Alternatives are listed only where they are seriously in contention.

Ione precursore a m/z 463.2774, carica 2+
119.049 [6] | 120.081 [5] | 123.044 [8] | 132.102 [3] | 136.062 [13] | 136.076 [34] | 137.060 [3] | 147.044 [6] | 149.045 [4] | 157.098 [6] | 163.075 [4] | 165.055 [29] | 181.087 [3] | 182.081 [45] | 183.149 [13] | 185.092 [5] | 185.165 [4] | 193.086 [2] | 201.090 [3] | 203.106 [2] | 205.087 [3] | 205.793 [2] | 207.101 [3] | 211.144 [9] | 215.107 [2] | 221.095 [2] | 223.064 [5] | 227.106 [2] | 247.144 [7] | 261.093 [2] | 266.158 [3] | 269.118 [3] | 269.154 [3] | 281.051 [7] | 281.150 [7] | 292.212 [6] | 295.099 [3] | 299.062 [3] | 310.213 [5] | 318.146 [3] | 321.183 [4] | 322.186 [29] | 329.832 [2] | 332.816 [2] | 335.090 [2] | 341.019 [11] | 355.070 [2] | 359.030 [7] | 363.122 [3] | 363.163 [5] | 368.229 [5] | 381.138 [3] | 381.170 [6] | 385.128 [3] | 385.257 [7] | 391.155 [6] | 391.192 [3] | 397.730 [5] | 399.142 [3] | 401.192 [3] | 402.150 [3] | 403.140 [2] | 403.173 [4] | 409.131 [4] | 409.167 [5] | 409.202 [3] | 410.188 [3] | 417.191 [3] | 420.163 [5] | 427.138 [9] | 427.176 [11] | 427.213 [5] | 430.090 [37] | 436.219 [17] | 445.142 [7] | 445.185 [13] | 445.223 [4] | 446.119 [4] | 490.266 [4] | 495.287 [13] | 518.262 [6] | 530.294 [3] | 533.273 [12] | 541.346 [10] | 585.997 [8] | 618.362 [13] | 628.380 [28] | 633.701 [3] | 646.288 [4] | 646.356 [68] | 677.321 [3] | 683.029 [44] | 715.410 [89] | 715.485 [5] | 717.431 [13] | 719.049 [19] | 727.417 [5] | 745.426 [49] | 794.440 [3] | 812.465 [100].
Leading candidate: LPSSGVPRL - firm, 99%
Molecular formula: C41H72N12O12
Error: +1.1 ppm
Share of listed intensity explained: 26%
Bonds covered: 6 of 8
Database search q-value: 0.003
Protein: TSC22 domain family protein 4 (TSC22D4, Q9Y3Q8)
Observed mass: 924.540 Da
Assigned peaks:
| m/z | ion |
|---|---|
| 132.102 | y1 |
| 183.149 | a2 |
| 211.144 | b2 |
| 368.229 | y3-NH3 |
| 385.257 | y3 |
| 397.730 | b8++ |
| 541.346 | y5 |
| 628.380 | y6 |
| 715.410 | y7 |
| 812.465 | y8 |

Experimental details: Sample: Homo sapiens. Enzyme: none (no digestion step). Mass spectrometer used: Orbitrap Ascend.